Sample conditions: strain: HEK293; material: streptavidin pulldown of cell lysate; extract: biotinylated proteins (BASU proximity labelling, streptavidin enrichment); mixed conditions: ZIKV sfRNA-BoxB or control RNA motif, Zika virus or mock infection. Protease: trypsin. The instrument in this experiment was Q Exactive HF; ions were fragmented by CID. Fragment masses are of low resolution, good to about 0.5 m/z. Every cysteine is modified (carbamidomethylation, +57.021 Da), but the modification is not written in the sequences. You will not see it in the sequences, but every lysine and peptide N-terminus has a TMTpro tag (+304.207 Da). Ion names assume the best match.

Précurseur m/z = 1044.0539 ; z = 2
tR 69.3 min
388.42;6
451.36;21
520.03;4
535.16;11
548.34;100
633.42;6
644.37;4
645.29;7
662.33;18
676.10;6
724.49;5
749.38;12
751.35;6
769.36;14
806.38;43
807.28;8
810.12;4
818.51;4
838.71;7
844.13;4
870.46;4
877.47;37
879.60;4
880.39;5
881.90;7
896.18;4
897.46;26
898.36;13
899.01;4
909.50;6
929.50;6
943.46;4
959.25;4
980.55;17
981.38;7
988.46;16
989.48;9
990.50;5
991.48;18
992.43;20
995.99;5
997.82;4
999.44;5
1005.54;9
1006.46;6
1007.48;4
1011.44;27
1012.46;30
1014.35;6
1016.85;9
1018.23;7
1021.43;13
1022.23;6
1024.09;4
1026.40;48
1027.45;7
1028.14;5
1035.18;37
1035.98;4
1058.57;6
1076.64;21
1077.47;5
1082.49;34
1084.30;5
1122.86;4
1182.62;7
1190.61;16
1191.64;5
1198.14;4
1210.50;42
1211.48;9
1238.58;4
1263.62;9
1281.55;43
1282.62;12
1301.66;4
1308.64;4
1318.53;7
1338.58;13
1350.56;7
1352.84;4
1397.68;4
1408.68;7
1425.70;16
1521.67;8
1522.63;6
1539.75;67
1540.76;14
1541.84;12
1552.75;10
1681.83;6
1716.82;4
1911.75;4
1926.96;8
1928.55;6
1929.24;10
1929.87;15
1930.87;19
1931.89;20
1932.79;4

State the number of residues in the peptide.
It contains 14 residues.

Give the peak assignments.
y1 = 451.36; b2 = 535.16; y2 = 548.34; y3-18 = 644.37; y3-17 = 645.29; y3 = 662.33; y4 = 749.38; b4-18 = 751.35; b4 = 769.36; y5 = 806.38; y5+i = 807.28; y6 = 877.47; b5-17 = 880.39; b5 = 897.46; b5+i = 898.36; y7-17 = 988.46; y7-17+i = 989.48; y7 = 1005.54; y7+i = 1006.46; b6 = 1011.44; p-18^2 = 1035.18; y8-18 = 1058.57; y8 = 1076.64; y8+i = 1077.47; b7 = 1082.49; a8 = 1182.62; y9 = 1190.61; y9+i = 1191.64; b8 = 1210.50; b8+i = 1211.48; b9-18 = 1263.62; b9 = 1281.55; b9+i = 1282.62; y10-17 = 1301.66; b10 = 1338.58; a11 = 1397.68; b11-17 = 1408.68; b11 = 1425.70; b12-18 = 1521.67; b12 = 1539.75; b12+i = 1540.76; y12 = 1552.75; y13 = 1681.83

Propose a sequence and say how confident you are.
TESFQNAQAGSNPK (confidence 99%)

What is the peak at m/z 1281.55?
The identity of the m/z 1281.55 peak is b9: the first 9 residues (TESFQNAQA), charge 1+.

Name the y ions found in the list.
y1, y2, y3, y4, y5, y6, y7, y8, y9, y12 and y13.

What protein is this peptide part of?
A-kinase anchor protein 1, mitochondrial (AKAP1, Q92667), residues 590 to 603.

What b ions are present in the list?
b2, b4, b5, b6, b7, b8, b9, b10, b11 and b12.